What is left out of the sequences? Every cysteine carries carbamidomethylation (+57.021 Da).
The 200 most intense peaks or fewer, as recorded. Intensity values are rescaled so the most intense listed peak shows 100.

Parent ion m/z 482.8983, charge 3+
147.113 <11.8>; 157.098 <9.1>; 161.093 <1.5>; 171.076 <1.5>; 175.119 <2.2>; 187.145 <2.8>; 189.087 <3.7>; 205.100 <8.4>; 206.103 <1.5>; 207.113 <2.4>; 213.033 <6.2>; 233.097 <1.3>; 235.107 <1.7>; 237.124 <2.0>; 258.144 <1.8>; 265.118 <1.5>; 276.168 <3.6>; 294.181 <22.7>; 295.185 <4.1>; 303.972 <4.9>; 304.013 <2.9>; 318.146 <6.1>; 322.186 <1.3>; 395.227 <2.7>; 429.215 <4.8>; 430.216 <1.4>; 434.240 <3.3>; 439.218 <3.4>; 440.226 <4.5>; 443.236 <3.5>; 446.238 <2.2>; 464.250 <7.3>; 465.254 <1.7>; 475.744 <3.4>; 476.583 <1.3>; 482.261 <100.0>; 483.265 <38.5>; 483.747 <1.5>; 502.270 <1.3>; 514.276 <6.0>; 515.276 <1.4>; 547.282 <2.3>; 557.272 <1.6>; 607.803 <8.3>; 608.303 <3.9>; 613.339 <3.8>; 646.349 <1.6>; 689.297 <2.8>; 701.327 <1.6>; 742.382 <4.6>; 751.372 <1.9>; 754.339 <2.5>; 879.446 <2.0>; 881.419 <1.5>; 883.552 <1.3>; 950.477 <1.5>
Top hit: TMTYAHEVAGPNR (secure)
Modifications: none | Elemental formula: C61H95N19O20S | Matched intensity: 17% | Backbone bonds with an ion: 9 of 12 | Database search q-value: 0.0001 | Protein's organism: Danio rerio | Stretches of unproven order: T1-M2, G10-N12
What each peak is: 175.119 y1+; 205.100 a2+; 206.103 a2+ isotope; 233.097 b2+; 440.226 y8++; 443.236 y4+; 475.744 y9++; 514.276 y5+; 515.276 y5+ isotope; 557.272 y10++; 607.803 y11++; 608.303 y11++ isotope; 613.339 y6+; 742.382 y7+; 879.446 y8+; 950.477 y9+

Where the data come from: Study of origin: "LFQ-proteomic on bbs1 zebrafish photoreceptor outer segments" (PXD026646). This one is from Danio rerio. Study of the role of Bbs1/BBSome in zebrafish photoreceptor outer segment protein composition. Outer segments were mechanically isolated and sucrose-gradient enriched from adult (5 month) zygotic bbs1 mutants and wild-type sibling controls (4 pooled samples each) and analysed by label-free quantitative proteomics. Sample conditions: material: photoreceptor outer segments (retina); genotype: bbs1 knockout; time: adult, 5 months; extract: sucrose gradient enriched outer segments. Digest: trypsin. Acquired on Q Exactive HF with HCD.